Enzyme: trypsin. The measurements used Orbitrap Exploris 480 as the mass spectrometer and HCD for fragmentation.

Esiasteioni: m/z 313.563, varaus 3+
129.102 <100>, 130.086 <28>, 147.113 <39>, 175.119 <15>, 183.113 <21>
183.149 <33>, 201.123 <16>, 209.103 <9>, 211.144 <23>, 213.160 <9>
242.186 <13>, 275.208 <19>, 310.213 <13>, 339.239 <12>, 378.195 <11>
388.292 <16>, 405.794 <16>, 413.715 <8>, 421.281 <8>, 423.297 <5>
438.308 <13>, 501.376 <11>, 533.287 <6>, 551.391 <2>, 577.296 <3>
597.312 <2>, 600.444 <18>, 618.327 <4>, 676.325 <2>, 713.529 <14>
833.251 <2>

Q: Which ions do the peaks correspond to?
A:
m/z 147.113: y(1) +K
m/z 275.208: y(2) +K
m/z 388.292: y(3) +L
m/z 501.376: y(4) +L
m/z 600.444: y(5) +V
m/z 713.529: y(6) +L
m/z 405.794: y(7)++ +P
m/z 339.239: b(3) +KPL
m/z 438.308: b(4) +V
m/z 551.391: b(5) +L
m/z 129.102: y(1)-H2O
m/z 130.086: y(1)-NH3
m/z 421.281: b(4)-NH3
m/z 211.144: b(4)-NH3++
m/z 213.160: LV internal
m/z 242.186: LK internal
m/z 310.213: PLV internal
m/z 423.297: PLVL internal

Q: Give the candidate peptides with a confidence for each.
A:
- KPLVLLKK	0.99

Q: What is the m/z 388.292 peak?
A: m/z 388.292 is labelled y(3), which refers to the last 3 residues (LKK), charge 1+.

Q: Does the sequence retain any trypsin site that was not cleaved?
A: Missed after K7; count 1.

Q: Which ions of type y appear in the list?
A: y1, y2, y3, y4, y5, y6 and y7.

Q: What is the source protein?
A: X-ray repair cross-complementing protein 6 (XRCC6, P12956), residues 351 to 358.